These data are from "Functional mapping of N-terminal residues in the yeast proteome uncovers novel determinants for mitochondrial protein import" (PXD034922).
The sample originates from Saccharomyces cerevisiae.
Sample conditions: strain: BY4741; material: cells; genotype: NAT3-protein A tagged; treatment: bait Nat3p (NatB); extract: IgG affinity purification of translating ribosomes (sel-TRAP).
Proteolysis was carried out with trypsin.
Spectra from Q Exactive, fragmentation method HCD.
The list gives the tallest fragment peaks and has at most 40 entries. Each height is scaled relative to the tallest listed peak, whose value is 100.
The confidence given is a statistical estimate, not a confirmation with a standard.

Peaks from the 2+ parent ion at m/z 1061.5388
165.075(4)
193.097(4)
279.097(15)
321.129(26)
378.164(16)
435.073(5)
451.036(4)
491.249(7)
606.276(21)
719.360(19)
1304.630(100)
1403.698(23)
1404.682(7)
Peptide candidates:
* DYVLDIVPGSSITETEVER	0.90
Modifications: none
Formula: C92H148N22O35
Calculated monoisotopic mass: 2121.0477 Da
Explained intensity: 80%
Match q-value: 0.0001
Neutral mass: 2121.063 Da
Marked peaks:
m/z 1304.63: y12
m/z 1403.70: y13
m/z 279.10: b2
m/z 378.16: b3
m/z 491.25: b4
m/z 606.28: b5
m/z 719.36: b6